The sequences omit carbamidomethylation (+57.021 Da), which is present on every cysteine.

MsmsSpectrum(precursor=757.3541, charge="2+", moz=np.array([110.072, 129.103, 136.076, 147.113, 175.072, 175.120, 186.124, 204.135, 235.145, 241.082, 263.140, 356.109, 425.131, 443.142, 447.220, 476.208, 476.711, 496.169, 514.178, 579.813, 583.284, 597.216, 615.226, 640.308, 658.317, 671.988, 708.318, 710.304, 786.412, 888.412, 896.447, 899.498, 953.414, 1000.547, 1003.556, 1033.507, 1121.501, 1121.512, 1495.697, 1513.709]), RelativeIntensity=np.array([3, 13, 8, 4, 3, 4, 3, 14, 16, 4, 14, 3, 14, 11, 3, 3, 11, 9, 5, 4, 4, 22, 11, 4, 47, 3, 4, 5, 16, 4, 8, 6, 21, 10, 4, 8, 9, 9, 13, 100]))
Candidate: (-17.03)-QEDSATLKPNGGEGK, firm
Error: -7.9 ppm
Explained intensity: 68%
Backbone bonds with an ion: 10 of 14
Taxon: Sordaria macrospora
Order taken from the database: Q1-E2, P9-N10, G11-E13
Annotation:
ion	m/z
y1-H2O	129.103
y1	147.113
y2-H2O	186.124
y2	204.135
b2	241.082
b3	356.109
b4-H2O	425.131
b4	443.142
y5	447.220
b5-H2O	496.169
b5	514.178
y12²⁺	579.813
b6-H2O	597.216
b6	615.226
y7-H2O	640.308
y7	658.317
b7-H2O	710.304
y8	786.412
y9	899.498
y10	1000.547
parent	1513.709

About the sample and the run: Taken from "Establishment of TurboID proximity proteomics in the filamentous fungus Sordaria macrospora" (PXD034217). The sample was prepared from Sordaria macrospora. Experimental condition: material: mycelium; medium: Sordaria Westergaard's medium with 50 nM biotin and 40 mg/L arginine; time: 4 days growth; treatment: biotin boost 10 µM, 30 min; extract: biotin affinity purification (Strep-Tactin). Digestion enzyme: trypsin. These spectra were measured on Q Exactive HF. Fragments with a clear isotope pattern were recalculated as singly charged ions.